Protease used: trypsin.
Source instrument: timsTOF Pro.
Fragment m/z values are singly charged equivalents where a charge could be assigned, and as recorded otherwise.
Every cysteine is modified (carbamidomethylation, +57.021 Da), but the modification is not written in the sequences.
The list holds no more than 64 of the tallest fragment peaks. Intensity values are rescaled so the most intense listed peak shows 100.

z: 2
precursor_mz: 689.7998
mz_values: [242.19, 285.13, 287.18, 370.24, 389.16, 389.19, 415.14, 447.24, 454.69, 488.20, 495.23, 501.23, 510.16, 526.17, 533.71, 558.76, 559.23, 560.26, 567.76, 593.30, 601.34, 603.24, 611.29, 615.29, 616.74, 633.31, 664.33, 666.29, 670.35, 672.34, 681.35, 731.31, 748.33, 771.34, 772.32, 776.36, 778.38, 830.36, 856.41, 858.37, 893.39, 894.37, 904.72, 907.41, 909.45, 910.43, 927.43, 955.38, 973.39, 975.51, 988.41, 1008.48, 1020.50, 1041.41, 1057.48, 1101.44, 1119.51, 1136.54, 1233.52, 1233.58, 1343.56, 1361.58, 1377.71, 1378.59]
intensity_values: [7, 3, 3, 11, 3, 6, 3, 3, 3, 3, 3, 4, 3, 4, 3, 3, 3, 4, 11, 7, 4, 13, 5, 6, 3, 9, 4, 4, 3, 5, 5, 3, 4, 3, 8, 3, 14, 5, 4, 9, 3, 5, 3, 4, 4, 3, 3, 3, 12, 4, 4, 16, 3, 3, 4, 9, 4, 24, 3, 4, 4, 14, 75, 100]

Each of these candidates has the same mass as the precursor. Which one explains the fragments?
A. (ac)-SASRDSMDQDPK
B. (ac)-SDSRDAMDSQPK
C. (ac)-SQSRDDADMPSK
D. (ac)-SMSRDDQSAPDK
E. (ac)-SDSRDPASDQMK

Answer E: (ac)-SDSRDPASDQMK.

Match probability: 0.99
Fragment assignments: 776.36 [y7], 567.76 [y10++], 488.20 [b4], 603.24 [b5], 771.34 [b7], 858.37 [b8], 973.39 [b9], 1101.44 [b10], 616.74 [b11++], 389.19 [y3-NH3], 558.76 [y10-H2O++], 955.38 [b9-H2O], 830.36 [a8], 1378.59 [p]